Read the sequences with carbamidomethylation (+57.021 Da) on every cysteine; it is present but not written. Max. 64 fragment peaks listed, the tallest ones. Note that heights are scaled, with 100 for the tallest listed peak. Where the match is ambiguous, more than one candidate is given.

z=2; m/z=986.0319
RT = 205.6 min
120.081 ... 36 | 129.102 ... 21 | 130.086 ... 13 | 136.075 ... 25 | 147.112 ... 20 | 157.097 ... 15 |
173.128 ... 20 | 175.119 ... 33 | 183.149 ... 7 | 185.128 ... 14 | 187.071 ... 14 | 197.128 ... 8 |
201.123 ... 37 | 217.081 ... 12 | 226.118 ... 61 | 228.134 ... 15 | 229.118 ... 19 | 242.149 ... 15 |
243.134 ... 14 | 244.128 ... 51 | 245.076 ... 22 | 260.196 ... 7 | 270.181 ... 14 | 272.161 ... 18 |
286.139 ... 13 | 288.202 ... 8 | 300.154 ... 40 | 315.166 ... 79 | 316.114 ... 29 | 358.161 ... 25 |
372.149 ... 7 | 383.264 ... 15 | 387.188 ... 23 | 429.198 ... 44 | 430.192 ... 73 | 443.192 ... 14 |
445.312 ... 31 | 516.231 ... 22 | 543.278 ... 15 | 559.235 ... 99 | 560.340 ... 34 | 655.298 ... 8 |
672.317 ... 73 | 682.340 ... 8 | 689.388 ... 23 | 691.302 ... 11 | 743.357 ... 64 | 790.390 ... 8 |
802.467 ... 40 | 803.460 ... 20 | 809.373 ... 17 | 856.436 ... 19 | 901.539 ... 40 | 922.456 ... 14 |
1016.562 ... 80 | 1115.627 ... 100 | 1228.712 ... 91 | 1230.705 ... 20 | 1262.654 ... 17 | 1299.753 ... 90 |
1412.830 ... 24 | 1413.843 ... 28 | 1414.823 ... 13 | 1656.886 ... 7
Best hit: [+43.0058]-SLADELALVDVLEDKLKG 99%
PTMs: carbamylation on the N-terminus
Theoretical neutral mass: 1970.0572 Da
Precursor mass error: -4.0 ppm
Source protein: L-lactate dehydrogenase B chain (LDHB, P07195)
Neutral mass: 1970.049 Da
Residues whose order the peaks leave open: S1-L2, K15-G18
What each peak is:
120.081 ... 36 none | 129.102 ... 21 none | 130.086 ... 13 none | 136.075 ... 25 none | 147.112 ... 20 none | 157.097 ... 15 none |
173.128 ... 20 none | 175.119 ... 33 none | 183.149 ... 7 none | 185.128 ... 14 internal-LA | 187.071 ... 14 internal-AD | 197.128 ... 8 none |
201.123 ... 37 none | 217.081 ... 12 internal-DE-CO | 226.118 ... 61 b2-H2O | 228.134 ... 15 none | 229.118 ... 19 none | 242.149 ... 15 none |
243.134 ... 14 internal-EL | 244.128 ... 51 b2 | 245.076 ... 22 internal-DE | 260.196 ... 7 none | 270.181 ... 14 none | 272.161 ... 18 none |
286.139 ... 13 none | 288.202 ... 8 none | 300.154 ... 40 internal-LAD | 315.166 ... 79 b3 | 316.114 ... 29 internal-ADE | 358.161 ... 25 internal-DEL |
372.149 ... 7 none | 383.264 ... 15 none | 387.188 ... 23 none | 429.198 ... 44 internal-LADE | 430.192 ... 73 b4 | 443.192 ... 14 none |
445.312 ... 31 y4 | 516.231 ... 22 none | 543.278 ... 15 none | 559.235 ... 99 b5 | 560.340 ... 34 y5 | 655.298 ... 8 none |
672.317 ... 73 b6 | 682.340 ... 8 none | 689.388 ... 23 y6 | 691.302 ... 11 none | 743.357 ... 64 b7 | 790.390 ... 8 none |
802.467 ... 40 y7 | 803.460 ... 20 none | 809.373 ... 17 none | 856.436 ... 19 b8 | 901.539 ... 40 y8 | 922.456 ... 14 none |
1016.562 ... 80 y9 | 1115.627 ... 100 y10 | 1228.712 ... 91 y11 | 1230.705 ... 20 none | 1262.654 ... 17 none | 1299.753 ... 90 y12 |
1412.830 ... 24 y13 | 1413.843 ... 28 y13 isotope | 1414.823 ... 13 none | 1656.886 ... 7 y15

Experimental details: Sample origin: Homo sapiens. The data were collected using HCD fragmentation.